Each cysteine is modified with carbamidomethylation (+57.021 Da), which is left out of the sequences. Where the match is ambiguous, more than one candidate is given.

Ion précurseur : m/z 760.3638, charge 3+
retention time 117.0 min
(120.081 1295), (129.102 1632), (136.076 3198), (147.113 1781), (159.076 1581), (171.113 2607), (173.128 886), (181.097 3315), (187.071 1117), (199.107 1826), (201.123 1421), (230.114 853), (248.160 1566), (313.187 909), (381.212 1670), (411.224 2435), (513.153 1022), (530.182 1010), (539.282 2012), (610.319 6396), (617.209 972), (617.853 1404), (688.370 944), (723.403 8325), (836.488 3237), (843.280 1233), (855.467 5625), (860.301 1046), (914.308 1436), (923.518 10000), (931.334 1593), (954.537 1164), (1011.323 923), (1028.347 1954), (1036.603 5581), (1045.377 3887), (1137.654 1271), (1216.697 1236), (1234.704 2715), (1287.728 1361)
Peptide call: ADDNNSN(+0.98)GAANPTLSILAQYTK
Confidence in the match: fairly high
Formula: C95H151N27O38 | Theoretical neutral mass: 2278.0713 Da | Error: -0.8 ppm | Share of listed intensity explained: 84% | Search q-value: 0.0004
Peak assignments: [(129.10, "y1-H2O"), (136.08, "Y immonium"), (147.11, "y1"), (159.08, "a2"), (171.11, "int. PT-CO"), (173.13, "int. LS-CO"), (181.10, "int. PT-H2O"), (187.07, "b2"), (199.11, "int. PT"), (201.12, "int. LS"), (248.16, "y2"), (313.19, "int. LAQ"), (411.22, "y3"), (513.15, "b5-NH3"), (530.18, "b5"), (539.28, "y4"), (610.32, "y5"), (617.85, "y11^2"), (723.40, "y6"), (836.49, "y7"), (843.28, "b9-NH3"), (860.30, "b9"), (914.31, "b10-NH3"), (923.52, "y8"), (931.33, "b10"), (1028.35, "b11-NH3"), (1036.60, "y9"), (1045.38, "b11"), (1137.65, "y10"), (1216.70, "y11-H2O"), (1234.70, "y11")]

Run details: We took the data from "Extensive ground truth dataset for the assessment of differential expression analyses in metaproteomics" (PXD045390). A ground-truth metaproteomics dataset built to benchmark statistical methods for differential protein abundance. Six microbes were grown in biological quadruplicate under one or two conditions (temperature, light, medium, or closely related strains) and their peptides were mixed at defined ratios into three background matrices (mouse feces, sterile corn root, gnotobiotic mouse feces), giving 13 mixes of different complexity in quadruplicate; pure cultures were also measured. Enzymatic digestion was performed using trypsin. MS instrument: Orbitrap Exploris 480 | fragmentation: HCD.